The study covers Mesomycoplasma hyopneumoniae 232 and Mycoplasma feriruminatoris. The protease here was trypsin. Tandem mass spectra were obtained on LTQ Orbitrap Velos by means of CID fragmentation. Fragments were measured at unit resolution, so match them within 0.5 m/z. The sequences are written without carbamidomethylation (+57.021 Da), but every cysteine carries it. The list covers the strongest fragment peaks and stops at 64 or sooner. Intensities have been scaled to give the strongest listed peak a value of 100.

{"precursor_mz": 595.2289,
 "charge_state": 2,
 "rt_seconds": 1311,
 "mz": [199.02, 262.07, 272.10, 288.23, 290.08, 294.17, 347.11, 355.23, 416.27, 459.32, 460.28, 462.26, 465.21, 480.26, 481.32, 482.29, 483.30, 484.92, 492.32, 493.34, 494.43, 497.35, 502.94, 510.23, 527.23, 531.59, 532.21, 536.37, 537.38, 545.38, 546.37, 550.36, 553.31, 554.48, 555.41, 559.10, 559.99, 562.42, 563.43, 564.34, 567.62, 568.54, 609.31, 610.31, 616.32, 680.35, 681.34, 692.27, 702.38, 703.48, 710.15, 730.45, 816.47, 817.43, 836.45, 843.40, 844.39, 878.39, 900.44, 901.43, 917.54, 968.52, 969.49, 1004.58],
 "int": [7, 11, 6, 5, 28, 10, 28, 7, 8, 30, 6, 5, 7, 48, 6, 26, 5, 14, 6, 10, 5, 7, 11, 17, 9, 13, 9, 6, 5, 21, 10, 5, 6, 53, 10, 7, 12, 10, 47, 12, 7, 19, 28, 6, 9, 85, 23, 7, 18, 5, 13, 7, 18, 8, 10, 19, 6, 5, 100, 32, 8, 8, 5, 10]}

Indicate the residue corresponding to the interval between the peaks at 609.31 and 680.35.
Spacing 71.04 -> alanine (A), residue mass 71.04.

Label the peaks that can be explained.
900.44 y8; 680.35 y6; 480.26 y4; 901.43 y8 iso1; 347.11 b3; 290.08 b2; 609.31 y5; 482.29 a4; 681.34 y6 iso1; 843.40 y7; 510.23 b4; 710.15 b6; 262.07 a2; 294.17 y2; 692.27 b6-18; 272.10 b2-18; 481.32 y4 iso1; 844.39 y7 iso1; 553.31 a5; 492.32 b4-18; 610.31 y5 iso1; 462.26 y4-18; 878.39 b8-18

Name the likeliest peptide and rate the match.
#1 CEGYAEGEM(ox)K (0.99)

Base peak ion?
m/z 900.44 is y8: the last 8 residues (GYAEGEMK), charge 1+.